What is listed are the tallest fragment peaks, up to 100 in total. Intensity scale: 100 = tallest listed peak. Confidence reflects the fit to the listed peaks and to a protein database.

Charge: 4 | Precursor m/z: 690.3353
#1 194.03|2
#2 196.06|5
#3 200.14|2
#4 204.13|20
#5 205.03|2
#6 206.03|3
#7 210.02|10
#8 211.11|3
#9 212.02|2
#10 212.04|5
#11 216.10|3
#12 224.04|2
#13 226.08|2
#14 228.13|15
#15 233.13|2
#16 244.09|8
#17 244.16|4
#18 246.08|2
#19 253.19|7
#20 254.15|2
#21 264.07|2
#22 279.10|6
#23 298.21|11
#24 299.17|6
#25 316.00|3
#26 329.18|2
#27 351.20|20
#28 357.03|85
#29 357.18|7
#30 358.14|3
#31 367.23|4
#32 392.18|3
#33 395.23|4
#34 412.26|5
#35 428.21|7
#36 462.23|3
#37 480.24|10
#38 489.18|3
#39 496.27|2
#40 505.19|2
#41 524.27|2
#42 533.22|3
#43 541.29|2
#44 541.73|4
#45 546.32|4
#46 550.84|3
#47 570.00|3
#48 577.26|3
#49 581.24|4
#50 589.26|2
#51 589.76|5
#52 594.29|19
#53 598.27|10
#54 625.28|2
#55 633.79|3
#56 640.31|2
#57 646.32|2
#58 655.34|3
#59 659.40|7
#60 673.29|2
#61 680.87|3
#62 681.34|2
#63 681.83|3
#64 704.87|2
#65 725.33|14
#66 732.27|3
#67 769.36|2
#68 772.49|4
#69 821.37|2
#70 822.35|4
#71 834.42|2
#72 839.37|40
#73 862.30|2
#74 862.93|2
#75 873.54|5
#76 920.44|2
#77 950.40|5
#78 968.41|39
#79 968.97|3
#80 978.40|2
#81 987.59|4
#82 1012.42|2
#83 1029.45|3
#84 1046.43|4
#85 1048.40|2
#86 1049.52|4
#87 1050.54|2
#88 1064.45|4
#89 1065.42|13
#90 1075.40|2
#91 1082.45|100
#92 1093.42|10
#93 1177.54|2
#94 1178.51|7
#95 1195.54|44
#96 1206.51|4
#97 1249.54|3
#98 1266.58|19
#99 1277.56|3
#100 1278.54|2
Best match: HADPSWTSQQIKIAINENMNEFGK
Probability: 90%
Also possible: n/a
Modified residues: none
Theoretical neutral mass: 2757.3181 Da
Mass error: -2.2 ppm
Precursor neutral mass: 2757.312 Da
Cleavage: one end was not made by the enzyme
Order not fixed by the main ion series: H1-T7, S8-I13, G23-K24
Peak annotations: y9 = 1082.45; y10 = 1195.54; y7 = 839.37; y8 = 968.41; y2 = 204.13; y3 = 351.20; y11 = 1266.58; y5 = 594.29; IN internal = 228.13; y6 = 725.33; y9-NH3 = 1065.42; IAI internal = 298.21; y4 = 480.24; y10^2+ = 598.27; NE internal = 244.09; AINE internal = 428.21; INE internal = 357.18; y10-NH3 = 1178.51; AIN internal = 299.17; IAIN internal = 412.26; y8-H2O = 950.40; y10-NH3^2+ = 589.76; y9-H2O = 1064.45; y7-NH3 = 822.35; y9^2+ = 541.73; y11-NH3 = 1249.54; NEN internal = 358.14; NENM internal = 489.18; y9-NH3^2+ = 533.22; y4-H2O = 462.23; SQ internal = 216.10; y17^3+ = 655.34; b12-NH3^2+ = 681.83; y11^2+ = 633.79; y5-NH3 = 577.26; IN-CO internal = 200.14; b12-H2O^2+ = 681.34; NE-H2O internal = 226.08; y10-H2O^2+ = 589.26; y10-H2O = 1177.54; y11-NH3^2+ = 625.28

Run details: The biological material was derived from Arabidopsis thaliana. Proteins were cut into peptides with trypsin. Measurements were performed with Q Exactive as the instrument.